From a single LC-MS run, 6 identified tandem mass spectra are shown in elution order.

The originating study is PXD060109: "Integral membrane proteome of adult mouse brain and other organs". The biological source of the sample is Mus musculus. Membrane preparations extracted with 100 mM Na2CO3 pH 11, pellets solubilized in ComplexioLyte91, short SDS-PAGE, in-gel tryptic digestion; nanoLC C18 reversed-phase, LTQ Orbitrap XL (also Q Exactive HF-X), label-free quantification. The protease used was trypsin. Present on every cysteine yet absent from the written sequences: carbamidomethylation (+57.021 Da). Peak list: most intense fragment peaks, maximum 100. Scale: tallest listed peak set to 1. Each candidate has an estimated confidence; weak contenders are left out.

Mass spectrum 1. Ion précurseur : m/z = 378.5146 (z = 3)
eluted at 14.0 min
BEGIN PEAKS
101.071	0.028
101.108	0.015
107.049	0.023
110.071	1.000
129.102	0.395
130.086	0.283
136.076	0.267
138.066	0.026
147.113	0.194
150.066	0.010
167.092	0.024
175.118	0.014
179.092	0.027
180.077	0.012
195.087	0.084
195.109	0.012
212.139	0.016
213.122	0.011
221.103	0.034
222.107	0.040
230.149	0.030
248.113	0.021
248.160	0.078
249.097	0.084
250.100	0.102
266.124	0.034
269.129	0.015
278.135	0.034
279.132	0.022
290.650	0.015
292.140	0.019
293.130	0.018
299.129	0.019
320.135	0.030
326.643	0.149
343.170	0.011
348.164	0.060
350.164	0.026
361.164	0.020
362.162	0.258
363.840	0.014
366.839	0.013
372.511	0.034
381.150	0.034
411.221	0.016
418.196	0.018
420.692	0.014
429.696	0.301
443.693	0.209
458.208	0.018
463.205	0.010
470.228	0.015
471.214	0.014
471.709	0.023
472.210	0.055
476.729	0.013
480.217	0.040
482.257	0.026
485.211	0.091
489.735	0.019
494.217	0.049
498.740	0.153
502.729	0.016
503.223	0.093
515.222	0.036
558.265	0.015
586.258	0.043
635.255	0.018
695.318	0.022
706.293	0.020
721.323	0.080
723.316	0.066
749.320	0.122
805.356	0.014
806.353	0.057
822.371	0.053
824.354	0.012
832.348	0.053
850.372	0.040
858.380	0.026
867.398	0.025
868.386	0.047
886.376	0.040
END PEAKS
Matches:
#1 HGADRDAYTK | 99%
Molecular formula: C47H72N16O17 | Precursor mass error: -3.7 ppm | Share of listed intensity explained: 66% | Bonds covered: 9 of 9 | Taxon: Mus musculus
Fragment assignments: y1 147.113; y2 248.160; y3 411.221; y4 482.257; y8(2+) 470.228; y9(2+) 498.740; b2 195.087; b3 266.124; b4 381.150; b5(2+) 269.129; b6(2+) 326.643; b7 723.316; b7(2+) 362.162; b8 886.376; b8(2+) 443.693; b9(2+) 494.217; y1-18 129.102; y1-17 130.086; y2-18 230.149; y9-18(2+) 489.735; b3-18 248.113; b6-17 635.255; b7-17 706.293; b9-18(2+) 485.211; a2 167.092; a7 695.318; a8 858.380; prec-18(3+) 372.511; ADR internal 343.170; imm(K) 101.108; imm(H) 110.071; imm(Y) 136.076

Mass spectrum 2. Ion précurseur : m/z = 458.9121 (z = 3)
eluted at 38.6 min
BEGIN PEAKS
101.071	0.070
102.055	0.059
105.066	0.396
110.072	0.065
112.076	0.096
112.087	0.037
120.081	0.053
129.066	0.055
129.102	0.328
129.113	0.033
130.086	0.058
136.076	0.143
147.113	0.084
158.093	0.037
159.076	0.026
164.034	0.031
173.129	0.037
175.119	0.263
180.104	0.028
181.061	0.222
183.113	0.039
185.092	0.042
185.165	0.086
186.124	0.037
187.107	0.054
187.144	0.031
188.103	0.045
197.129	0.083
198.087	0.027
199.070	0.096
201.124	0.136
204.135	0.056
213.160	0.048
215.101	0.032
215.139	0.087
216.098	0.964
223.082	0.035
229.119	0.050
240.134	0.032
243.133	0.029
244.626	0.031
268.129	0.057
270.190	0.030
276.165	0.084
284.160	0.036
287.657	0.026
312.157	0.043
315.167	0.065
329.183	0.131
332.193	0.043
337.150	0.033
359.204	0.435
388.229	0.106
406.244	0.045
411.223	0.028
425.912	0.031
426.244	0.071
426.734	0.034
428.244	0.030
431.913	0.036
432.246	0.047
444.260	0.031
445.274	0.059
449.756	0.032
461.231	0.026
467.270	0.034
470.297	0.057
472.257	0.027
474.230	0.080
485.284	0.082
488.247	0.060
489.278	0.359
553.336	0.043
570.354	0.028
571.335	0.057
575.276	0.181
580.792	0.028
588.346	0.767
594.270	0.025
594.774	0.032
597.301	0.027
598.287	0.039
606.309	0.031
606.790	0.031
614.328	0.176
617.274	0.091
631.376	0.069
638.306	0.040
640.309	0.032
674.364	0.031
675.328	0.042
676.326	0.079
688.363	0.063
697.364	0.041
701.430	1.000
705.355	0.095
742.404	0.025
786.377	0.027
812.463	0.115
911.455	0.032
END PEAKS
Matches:
#1 KLEVTQTTDPSR | 90%
Molecular formula: C57H99N17O22 | Precursor mass error: -0.4 ppm | Share of listed intensity explained: 15% | Bonds covered: 6 of 11
Fragment assignments: y1 175.119; y3 359.204; y3(2+) 180.104; y4 474.230; y5 575.276; y6 676.326; b4 470.297; y1-17 158.093; y7-18 786.377; b5-18 553.336; imm(Q) 101.071; imm(E) 102.055; imm(R-17) 112.087; imm(R) 129.113

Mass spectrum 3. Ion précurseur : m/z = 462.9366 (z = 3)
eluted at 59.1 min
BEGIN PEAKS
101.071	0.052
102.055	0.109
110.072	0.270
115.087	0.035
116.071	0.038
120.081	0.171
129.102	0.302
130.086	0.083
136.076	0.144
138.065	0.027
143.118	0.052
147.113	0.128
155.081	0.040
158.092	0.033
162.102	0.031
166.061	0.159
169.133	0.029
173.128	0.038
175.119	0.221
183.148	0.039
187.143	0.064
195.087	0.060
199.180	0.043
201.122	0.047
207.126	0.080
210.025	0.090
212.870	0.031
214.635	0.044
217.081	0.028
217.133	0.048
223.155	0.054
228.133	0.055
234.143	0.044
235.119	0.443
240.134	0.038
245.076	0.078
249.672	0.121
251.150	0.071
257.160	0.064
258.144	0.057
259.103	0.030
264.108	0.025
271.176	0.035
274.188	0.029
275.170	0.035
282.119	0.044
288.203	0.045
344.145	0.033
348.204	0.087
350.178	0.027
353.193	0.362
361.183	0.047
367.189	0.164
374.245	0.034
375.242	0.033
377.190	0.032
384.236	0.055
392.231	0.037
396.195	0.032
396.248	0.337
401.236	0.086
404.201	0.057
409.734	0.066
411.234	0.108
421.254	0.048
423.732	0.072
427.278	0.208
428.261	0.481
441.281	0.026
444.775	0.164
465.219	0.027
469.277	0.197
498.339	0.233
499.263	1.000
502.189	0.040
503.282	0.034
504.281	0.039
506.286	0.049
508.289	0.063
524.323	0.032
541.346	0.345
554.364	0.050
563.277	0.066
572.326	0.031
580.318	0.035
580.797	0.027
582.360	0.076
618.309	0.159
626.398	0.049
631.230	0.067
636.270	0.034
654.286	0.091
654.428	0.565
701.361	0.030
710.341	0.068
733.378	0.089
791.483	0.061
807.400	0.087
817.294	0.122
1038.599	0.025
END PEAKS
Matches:
#1 INRDPHLLPGVR | 99%
Molecular formula: C61H103N21O16 | Precursor mass error: -0.9 ppm | Share of listed intensity explained: 49% | Bonds covered: 9 of 11 | Taxon: Mus musculus
Fragment assignments: y1 175.119; y2 274.188; y4 428.261; y4(2+) 214.635; y5 541.346; y5(2+) 271.176; y6 654.428; y7 791.483; y7(2+) 396.248; y8(2+) 444.775; b2 228.133; b3 384.236; b4 499.263; b6 733.378; b6(2+) 367.189; b7(2+) 423.732; y1-17 158.092; y2-17 257.160; y4-17 411.234; y5-17 524.323; PG internal 155.081; PH-28 internal 207.126; HL-28 internal 223.155; PH internal 235.119; HL internal 251.150; PHL internal 348.204; imm(H) 110.072
Likely also present: GHSLSDGLDEVQK/3 at m/z 462.23, with y1 147.113; b2 195.087; y2 275.170; b3 282.119; y4 503.282; y5 618.309; b7 654.286

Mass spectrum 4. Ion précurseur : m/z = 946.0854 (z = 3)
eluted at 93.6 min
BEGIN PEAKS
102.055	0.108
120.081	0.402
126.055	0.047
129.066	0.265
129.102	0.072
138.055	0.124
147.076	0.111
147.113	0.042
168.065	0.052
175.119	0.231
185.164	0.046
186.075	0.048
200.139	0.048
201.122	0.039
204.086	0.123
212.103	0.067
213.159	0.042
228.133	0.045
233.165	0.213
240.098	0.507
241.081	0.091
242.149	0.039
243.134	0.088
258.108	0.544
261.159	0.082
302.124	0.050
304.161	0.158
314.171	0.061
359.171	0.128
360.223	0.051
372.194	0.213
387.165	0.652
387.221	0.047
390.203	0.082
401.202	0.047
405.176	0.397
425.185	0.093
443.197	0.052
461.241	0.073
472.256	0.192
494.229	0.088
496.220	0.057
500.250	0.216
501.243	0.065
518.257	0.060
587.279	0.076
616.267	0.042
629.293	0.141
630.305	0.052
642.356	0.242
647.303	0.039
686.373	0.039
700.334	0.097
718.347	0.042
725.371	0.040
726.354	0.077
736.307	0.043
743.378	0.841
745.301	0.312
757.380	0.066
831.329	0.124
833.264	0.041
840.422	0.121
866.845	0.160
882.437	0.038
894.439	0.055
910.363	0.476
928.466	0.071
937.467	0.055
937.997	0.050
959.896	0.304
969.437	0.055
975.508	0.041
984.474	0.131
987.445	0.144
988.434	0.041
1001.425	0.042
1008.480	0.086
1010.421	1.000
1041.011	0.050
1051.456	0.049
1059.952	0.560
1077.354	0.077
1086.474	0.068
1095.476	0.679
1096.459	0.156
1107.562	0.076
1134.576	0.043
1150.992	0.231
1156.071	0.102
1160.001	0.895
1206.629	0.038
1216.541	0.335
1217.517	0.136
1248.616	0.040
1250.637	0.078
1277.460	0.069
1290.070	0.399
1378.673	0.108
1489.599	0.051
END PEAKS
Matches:
#1 EQFIEAVTVSAGDEEEDEDGPREER | 99%
Molecular formula: C116H178N32O51 | Precursor mass error: +0.9 ppm | Share of listed intensity explained: 76% | Bonds covered: 16 of 24
Fragment assignments: y1 175.119; y2 304.161; y6 743.378; y6(2+) 372.194; y8 987.445; y8(2+) 494.229; y10(2+) 616.267; y12 1489.599; y12(2+) 745.301; y14(2+) 831.329; y15(2+) 866.845; y16(2+) 910.363; y17(2+) 959.896; y18(2+) 1010.421; y19(2+) 1059.952; y20(2+) 1095.476; y21(2+) 1160.001; y22(2+) 1216.541; y23(2+) 1290.070; b2 258.108; b3 405.176; b4 518.257; b5 647.303; b6 718.347; y6-18 725.371; y6-17 726.354; y8-18 969.437; y12-18(2+) 736.307; y18-18(2+) 1001.425; y20-18(2+) 1086.474; y21-18(2+) 1150.992; b2-18 240.098; b2-17 241.081; b3-18 387.165; b4-18 500.250; b5-18 629.293; b6-18 700.334; a1 102.055; AG internal 129.066; VT internal 201.122; FI-28 internal 233.165; IE internal 243.134; FI internal 261.159; IEA internal 314.171; VTVS internal 387.221; FIE internal 390.203; EAVT internal 401.202; FIEA internal 461.241; imm(F) 120.081

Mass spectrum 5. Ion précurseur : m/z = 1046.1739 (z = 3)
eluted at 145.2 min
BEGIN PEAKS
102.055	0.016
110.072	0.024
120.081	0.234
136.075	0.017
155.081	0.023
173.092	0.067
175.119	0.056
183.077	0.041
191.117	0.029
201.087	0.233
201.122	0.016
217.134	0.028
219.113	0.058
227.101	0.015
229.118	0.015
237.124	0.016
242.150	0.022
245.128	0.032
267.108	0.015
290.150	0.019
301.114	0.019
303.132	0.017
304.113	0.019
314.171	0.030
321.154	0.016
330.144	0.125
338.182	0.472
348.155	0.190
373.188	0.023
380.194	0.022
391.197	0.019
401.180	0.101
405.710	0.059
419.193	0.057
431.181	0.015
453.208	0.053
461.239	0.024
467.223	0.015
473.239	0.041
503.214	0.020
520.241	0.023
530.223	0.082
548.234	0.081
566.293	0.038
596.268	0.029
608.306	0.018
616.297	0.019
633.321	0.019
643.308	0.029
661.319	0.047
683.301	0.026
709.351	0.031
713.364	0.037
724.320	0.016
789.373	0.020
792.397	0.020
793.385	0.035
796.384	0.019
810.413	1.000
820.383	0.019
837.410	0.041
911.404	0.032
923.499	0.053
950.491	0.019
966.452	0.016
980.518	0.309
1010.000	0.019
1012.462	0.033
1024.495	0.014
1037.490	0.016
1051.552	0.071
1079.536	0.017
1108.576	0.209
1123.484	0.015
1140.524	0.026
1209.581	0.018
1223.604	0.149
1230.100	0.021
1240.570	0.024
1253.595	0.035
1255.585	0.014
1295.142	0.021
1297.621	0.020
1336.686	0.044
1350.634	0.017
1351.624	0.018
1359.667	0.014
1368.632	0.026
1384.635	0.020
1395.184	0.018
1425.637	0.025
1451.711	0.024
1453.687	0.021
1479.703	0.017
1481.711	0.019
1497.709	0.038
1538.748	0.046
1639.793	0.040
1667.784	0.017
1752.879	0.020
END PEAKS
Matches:
#1 EAFAELQTDIHELTSDLDGAGIPFLDYR | 99%
Molecular formula: C140H210N34O48 | Precursor mass error: -1.2 ppm | Share of listed intensity explained: 86% | Bonds covered: 24 of 27
Fragment assignments: y1 175.119; y2 338.182; y3 453.208; y4 566.293; y5 713.364; y6 810.413; y6(2+) 405.710; y7 923.499; y8 980.518; y9 1051.552; y10 1108.576; y11 1223.604; y12 1336.686; y13 1451.711; y14 1538.748; y15 1639.793; y16 1752.879; y18(2+) 1010.000; y23(2+) 1295.142; y24(2+) 1359.667; y25(2+) 1395.184; b2 201.087; b3 348.155; b4 419.193; b5 548.234; b6 661.319; b7 789.373; b11 1255.585; b12 1384.635; b13 1497.709; b27(2+) 1481.711; y2-17 321.154; y6-18 792.397; y6-17 793.385; b2-18 183.077; b3-18 330.144; b4-18 401.180; b5-18 530.223; b6-18 643.308; b13-18 1479.703; b15-18 1667.784; a1 102.055; a2 173.092; a4 391.197; a5 520.241; a6 633.321; AF-28 internal 191.117; DI-28 internal 201.122; PF-28 internal 217.134; AF internal 219.113; DI internal 229.118; LQ internal 242.150; PF internal 245.128; HE internal 267.108; AFA internal 290.150; DGAG internal 301.114; TSD internal 304.113; AEL internal 314.171; IHE internal 380.194; FAEL internal 461.239; TDIH internal 467.223; PFLD internal 473.239; imm(H) 110.072; imm(F) 120.081; imm(Y) 136.075

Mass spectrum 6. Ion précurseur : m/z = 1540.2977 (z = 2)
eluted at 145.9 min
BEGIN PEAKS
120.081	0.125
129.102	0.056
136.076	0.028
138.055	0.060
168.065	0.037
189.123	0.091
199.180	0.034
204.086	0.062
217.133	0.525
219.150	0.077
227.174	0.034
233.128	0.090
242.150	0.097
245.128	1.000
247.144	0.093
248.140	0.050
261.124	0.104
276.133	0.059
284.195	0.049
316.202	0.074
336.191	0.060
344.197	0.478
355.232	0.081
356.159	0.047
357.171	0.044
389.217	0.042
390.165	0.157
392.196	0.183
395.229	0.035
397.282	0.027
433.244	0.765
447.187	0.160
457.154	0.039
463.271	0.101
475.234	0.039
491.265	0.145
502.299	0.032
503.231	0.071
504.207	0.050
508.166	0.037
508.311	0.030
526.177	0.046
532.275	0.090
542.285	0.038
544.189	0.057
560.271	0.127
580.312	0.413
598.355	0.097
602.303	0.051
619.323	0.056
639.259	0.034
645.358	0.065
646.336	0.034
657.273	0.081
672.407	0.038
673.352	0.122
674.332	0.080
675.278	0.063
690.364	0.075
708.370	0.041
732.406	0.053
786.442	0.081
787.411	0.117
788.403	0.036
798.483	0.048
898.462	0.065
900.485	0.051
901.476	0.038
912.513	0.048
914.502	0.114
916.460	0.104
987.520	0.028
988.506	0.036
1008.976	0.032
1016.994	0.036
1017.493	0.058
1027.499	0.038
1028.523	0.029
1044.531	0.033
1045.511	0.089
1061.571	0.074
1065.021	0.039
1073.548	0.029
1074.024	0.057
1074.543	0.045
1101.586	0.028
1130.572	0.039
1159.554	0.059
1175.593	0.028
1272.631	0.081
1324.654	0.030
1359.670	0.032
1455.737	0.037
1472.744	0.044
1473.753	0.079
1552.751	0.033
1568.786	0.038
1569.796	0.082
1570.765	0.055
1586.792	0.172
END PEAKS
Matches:
#1 EEDTSLKLENLSLNPYEGLLLQFPFVA | 99%
Molecular formula: C142H219N31O45 | Precursor mass error: +0.2 ppm | Share of listed intensity explained: 47% | Bonds covered: 14 of 26 | Taxon: Mus musculus
Fragment assignments: y2 189.123; y3 336.191; y4 433.244; y5 580.312; y6 708.370; b6 675.278; b8 916.460; b9 1045.511; b10 1159.554; b11 1272.631; b12 1359.670; b13 1472.744; b14 1586.792; b18(2+) 1016.994; b4-18 457.154; b5-18 544.189; b6-18 657.273; b8-18 898.462; b9-18 1027.499; b13-17 1455.737; b14-18 1568.786; b19-17(2+) 1065.021; GLL internal 284.195; PFV internal 344.197; LLQ internal 355.232; LQF internal 389.217; PYE internal 390.165; FPF internal 392.196; GLLL internal 397.282; PYEG internal 447.187; FPFV internal 491.265; LLQF internal 502.299; NPYE internal 504.207; PYEGL internal 560.271; PYEGLL internal 673.352; imm(F) 120.081; imm(Y) 136.076; b18(2+) 13C 1017.493